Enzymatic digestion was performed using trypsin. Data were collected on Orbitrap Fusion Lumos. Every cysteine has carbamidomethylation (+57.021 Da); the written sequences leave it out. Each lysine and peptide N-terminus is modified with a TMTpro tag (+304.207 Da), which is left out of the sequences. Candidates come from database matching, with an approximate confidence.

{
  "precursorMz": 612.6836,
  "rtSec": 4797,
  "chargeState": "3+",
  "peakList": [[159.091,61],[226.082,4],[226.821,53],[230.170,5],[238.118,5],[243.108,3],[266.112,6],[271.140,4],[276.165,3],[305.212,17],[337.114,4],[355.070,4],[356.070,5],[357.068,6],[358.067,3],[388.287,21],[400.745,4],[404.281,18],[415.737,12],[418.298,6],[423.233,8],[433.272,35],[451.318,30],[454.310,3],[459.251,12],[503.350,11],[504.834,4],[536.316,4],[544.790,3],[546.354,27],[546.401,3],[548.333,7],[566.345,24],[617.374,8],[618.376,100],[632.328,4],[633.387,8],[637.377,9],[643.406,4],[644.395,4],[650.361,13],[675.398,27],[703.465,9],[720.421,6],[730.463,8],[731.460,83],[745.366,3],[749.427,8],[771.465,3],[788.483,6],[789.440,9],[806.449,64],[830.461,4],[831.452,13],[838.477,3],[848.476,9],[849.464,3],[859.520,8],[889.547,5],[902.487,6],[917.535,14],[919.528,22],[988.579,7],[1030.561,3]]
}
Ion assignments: {"276.165": "y2", "423.233": "y3", "536.316": "y4", "650.361": "y5", "749.427": "y6", "806.449": "y7", "919.528": "y8", "433.272": "b1", "546.354": "b2", "675.398": "b3", "789.440": "b4", "1030.561": "y9-NH3", "271.140": "int(GVN)", "305.212": "cleaved tag"}
Match: QLENQLGVNLFTR
Reliability: secure, 99%
Formula: C75[13C]7H135N21[15N]2O24 | Calculated monoisotopic mass: 1835.0226 Da | Error: +3.5 ppm | Intensity explained: 27% | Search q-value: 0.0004 | Measured neutral mass: 1835.029 Da | Residues the ladder does not order: T12-R13